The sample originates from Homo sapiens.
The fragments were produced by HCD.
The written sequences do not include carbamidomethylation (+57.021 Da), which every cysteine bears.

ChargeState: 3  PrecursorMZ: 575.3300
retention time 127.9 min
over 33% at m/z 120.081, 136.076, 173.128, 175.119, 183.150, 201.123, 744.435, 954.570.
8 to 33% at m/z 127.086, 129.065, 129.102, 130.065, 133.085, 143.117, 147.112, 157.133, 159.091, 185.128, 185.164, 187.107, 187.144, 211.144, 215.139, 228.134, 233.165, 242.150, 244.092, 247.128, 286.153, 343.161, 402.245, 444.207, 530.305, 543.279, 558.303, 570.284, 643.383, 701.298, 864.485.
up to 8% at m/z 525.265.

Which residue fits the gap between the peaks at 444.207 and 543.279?
The match is valine (V): gap 99.072, residue mass 99.068.

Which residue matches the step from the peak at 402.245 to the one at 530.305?
It works out to 128.060, which fits glutamine (Q) (residue mass 128.059).

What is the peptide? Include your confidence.
SIQDVVQPLTLQVQR, probability 0.99

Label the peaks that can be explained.
175.119 → y1 +R
402.245 → y3 +VQ
530.305 → y4 +Q
643.383 → y5 +L
744.435 → y6 +T
954.570 → y8 +PL
201.123 → b2 +SI
444.207 → b4 +QD
543.279 → b5 +V
286.153 → y2-NH3
525.265 → b5-H2O
173.128 → a2
183.150 → internal PL-CO
187.144 → internal LT-CO
211.144 → internal PL
215.139 → internal LT
228.134 → internal VQ
242.150 → internal IQ
244.092 → internal QD
343.161 → internal QDV

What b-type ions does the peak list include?
b2, b4 and b5.

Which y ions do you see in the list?
y1, y3, y4, y5, y6 and y8.

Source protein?
Lipid droplet-regulating VLDL assembly factor AUP1 (AUP1, Q9Y679), residues 180 to 194.